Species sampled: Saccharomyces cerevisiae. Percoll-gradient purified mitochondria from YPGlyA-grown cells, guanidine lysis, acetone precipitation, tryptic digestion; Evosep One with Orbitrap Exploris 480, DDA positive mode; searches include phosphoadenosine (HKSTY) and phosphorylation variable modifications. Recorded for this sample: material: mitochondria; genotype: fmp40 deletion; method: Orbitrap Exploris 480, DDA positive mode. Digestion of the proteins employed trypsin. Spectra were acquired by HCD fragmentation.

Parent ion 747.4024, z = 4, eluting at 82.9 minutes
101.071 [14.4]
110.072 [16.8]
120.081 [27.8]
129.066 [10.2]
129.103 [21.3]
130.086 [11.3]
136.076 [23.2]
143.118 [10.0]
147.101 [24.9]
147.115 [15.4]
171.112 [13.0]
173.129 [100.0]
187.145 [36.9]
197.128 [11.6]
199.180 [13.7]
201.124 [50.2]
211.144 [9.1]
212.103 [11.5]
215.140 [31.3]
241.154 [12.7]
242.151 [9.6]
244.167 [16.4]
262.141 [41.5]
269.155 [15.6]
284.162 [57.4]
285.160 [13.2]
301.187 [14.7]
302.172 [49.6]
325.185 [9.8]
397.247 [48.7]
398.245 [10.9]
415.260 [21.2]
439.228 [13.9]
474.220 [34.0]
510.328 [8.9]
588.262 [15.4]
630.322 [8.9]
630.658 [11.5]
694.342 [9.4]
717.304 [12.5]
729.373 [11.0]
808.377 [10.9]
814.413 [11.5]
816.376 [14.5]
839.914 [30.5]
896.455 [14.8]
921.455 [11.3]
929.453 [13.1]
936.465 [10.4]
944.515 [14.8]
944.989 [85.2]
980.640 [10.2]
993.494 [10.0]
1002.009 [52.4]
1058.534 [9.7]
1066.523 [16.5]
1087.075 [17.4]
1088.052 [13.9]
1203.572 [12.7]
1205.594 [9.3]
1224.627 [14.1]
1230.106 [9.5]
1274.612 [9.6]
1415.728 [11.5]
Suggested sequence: SITLLGAGTGINPLYQLAHHIVENPN(deam)DK (very high, 98%)
Formula: C133H212N36O42; Monoisotopic mass: 2985.5560 Da; Share of listed intensity explained: 79%; Bond coverage: 21 of 27; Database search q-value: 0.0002; Protein match: NADH-cytochrome b5 reductase 2 (MCR1, P36060); Species: Saccharomyces cerevisiae; Observed mass: 2985.580 Da; Residues whose order the peaks leave open: S1-I2, G6-T9, Y15-Q16, P25-N26
What each peak is: a2 173.129, y16(2+) 944.989, b3-H2O 284.162, y17(2+) 1002.009, b2 201.124, b3 302.172, b4-H2O 397.247, y2 262.141, internal-IT-CO 187.145, y4 474.220, internal-IT 215.140, y14(2+) 839.914, imm. Y 136.076, y1-H2O 129.103, b4 415.260, y19(2+) 1087.075, imm. H 110.072, y9 1066.523, y5 588.262, y1 147.115, y15(2+) 896.455, y7 816.376, imm. Q 101.071, y8 929.453, internal-LG 171.112, y10 1203.572, y6 717.304, internal-IT-H2O 197.128, internal-NP 212.103, y16(3+)+i 630.658, y1-NH3 130.086, y16-NH3(2+) 936.465, internal-GA 129.066, internal-LG-CO 143.118, y17-NH3(2+) 993.494, internal-INP 325.185, y18(2+) 1058.534, internal-QL 242.151, y11 1274.612, y23(2+) 1230.106, y12(2+) 694.342, internal-PL 211.144, y16(3+) 630.322, b5-H2O 510.328